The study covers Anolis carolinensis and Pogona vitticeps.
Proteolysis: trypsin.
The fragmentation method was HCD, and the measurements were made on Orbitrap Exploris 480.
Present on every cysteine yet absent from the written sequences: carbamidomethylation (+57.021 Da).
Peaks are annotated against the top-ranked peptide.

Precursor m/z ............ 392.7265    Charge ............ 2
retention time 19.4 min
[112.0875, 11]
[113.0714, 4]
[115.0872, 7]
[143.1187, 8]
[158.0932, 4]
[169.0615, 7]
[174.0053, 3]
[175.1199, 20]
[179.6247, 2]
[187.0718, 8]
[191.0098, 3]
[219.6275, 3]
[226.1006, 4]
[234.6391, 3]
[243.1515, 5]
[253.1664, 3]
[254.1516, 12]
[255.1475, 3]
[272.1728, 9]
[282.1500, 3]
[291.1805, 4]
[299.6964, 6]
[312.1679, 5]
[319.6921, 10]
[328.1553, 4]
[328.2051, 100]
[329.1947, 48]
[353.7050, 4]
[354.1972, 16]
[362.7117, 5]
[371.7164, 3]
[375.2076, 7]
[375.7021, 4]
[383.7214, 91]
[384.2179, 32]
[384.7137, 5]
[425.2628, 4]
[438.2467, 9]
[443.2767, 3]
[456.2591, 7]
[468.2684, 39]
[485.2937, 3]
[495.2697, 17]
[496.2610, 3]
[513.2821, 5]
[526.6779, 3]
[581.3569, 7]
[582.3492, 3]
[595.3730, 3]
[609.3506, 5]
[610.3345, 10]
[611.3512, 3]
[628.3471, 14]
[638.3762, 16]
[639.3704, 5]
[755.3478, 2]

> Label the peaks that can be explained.
175.1199: y1 +R | 272.1728: y2 +P | 329.1947: y3 +G | 485.2937: y4 +R | 243.1515: y4^2 | 299.6964: y5^2 +I | 328.2051: y6^2 +G | 187.0718: b2 +EG | 456.2591: b4 +IR | 513.2821: b5 +G | 610.3345: b6 +P | 158.0932: y1-NH3 | 255.1475: y2-NH3 | 312.1679: y3-NH3 | 468.2684: y4-NH3 | 234.6391: y4-NH3^2 | 581.3569: y5-NH3 | 291.1805: y5-NH3^2 | 638.3762: y6-NH3 | 319.6921: y6-NH3^2 | 169.0615: b2-H2O | 282.1500: b3-H2O | 438.2467: b4-H2O | 219.6275: b4-H2O^2 | 495.2697: b5-H2O | 383.7214: p-H2O^2 | 384.2179: p-NH3^2 | 112.0875: imm. R-NH3

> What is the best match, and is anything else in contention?
EGIRGPR [99%]

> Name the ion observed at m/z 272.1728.
For m/z 272.1728, the assignment is y2: the last 2 residues (PR), charge 1+.

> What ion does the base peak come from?
m/z 328.2051 is identified as y6^2, representing the last 6 residues (GIRGPR), charge 2+.